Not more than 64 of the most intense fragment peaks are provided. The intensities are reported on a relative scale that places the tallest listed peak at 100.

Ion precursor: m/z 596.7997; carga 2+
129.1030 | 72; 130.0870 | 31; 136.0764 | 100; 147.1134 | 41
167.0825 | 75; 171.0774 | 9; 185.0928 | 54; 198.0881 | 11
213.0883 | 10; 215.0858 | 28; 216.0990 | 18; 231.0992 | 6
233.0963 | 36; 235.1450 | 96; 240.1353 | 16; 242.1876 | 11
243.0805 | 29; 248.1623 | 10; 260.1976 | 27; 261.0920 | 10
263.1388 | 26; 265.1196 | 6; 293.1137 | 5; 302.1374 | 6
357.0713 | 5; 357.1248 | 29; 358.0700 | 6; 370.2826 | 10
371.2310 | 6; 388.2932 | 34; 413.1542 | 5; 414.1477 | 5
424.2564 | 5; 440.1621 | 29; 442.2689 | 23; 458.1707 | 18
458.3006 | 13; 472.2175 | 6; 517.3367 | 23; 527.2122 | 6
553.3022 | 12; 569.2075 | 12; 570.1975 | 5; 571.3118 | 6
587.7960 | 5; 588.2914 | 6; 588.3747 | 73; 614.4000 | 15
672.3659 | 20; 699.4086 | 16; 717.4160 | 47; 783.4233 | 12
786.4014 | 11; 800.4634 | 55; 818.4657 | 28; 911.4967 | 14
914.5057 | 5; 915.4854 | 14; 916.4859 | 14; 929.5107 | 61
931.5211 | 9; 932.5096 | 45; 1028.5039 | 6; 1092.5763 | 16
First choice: EMNTEAEKLK
Confidence: 99%
Mods: none
Mass error: +3.6 ppm
Explained intensity: 45%
Cleavages seen: 8 of 9
Protein match: Protein lin-9 homolog (LIN9, Q5TKA1)
Species: Homo sapiens
Measured neutral mass: 1191.585 Da
Residues whose order the peaks leave open: E1-M2
Matched peaks:
129.1030 → y1-H2O
130.0870 → y1-NH3
147.1134 → y1
233.0963 → a2
242.1876 → y2-H2O
243.0805 → b2-H2O
260.1976 → y2
261.0920 → b2
302.1374 → internal TEA
357.1248 → b3-H2O
370.2826 → y3-H2O
371.2310 → internal EKL
388.2932 → y3
442.2689 → internal AEKL
458.1707 → b4-H2O
517.3367 → y4
587.7960 → p-H2O++
588.2914 → p-NH3++
588.3747 → y5
699.4086 → y6-H2O
717.4160 → y6
818.4657 → y7
914.5057 → y8-H2O
915.4854 → y8-NH3
916.4859 → y8-NH3 iso1
932.5096 → y8

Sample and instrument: Sample species: Homo sapiens. Proteolysis: trypsin. Fragmentation was done with HCD.